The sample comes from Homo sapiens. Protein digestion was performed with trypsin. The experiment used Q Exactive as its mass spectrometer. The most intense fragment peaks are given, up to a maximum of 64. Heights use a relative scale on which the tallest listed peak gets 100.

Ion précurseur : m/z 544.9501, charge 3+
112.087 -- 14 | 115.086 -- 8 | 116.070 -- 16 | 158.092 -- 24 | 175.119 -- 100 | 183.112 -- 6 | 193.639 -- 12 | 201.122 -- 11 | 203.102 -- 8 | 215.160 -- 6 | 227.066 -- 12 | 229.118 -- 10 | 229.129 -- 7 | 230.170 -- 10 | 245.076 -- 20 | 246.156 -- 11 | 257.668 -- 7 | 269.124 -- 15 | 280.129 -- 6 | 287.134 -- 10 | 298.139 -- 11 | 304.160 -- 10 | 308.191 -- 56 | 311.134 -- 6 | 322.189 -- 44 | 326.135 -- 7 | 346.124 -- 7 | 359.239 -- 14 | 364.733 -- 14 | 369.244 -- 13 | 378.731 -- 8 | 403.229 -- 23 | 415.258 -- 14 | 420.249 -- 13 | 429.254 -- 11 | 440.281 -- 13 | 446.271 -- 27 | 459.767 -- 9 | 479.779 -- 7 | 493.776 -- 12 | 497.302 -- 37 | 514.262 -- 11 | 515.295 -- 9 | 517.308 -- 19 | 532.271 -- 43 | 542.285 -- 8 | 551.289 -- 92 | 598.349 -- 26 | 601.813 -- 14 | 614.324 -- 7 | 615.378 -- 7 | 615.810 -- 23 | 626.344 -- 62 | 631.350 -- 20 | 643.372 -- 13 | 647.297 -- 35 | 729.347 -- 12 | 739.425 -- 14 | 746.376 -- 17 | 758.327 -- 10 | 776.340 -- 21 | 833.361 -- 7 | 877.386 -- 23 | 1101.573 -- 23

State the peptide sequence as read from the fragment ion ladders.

Precursor record: m/z 544.9501 | charge 3+ | neutral mass 1631.828 Da.

Start at 19.018 (water plus a proton) and follow the y series from the C-terminus:
y1 175.119: +156.101 = R
y2 304.160: +129.041 = E
y3 403.229: +99.069 = V
y4 532.271: +129.042 = E
y5 647.297: +115.026 = D
y6 776.340: +129.043 = E
y7 877.386: +101.046 = T
Interval from the last y ion to the full peptide (MH+): 755.45 = a stretch of undetermined residues

Start at 1.007 (a proton) and follow the b series from the N-terminus:
b(n) 643.372: +642.365 = a stretch of undetermined residues
b(n) 1101.573: +458.201 = a stretch of undetermined residues

Joining the ladders at b 643.372 and y 877.386: 113.09 = L/I

Sequence with mass gaps: {642.365}LTEDEVER. I and L are not distinguished.

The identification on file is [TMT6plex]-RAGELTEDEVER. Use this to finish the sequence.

642.365 = [TMT6plex]-RAGE (calculated 642.365)
Peptide mass: 1631.832 Da (calculated).

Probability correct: 99%
Assigned peaks:
175.119 y1
551.289 b8++
626.344 b4-NH3
322.189 b4++
532.271 y4
497.302 b3-NH3
647.297 y5
158.092 y1-NH3
615.810 b9++
877.386 y7
403.229 y3
1101.573 b8
776.340 y6
245.076 int ED
112.087 immonium R-NH3
739.425 b5-NH3
440.281 b2-NH3
420.249 b6-H2O++
643.372 b4
227.066 int ED-H2O
193.639 b1++
493.776 b7++
429.254 b6++
201.122 int EV-CO
514.262 y4-H2O
230.170 tag ion
287.134 y2-NH3
229.118 int EV
304.160 y2
758.327 y6-H2O
542.285 b8-H2O++
378.731 b5++
257.668 b3++
346.124 int TED
615.378 a4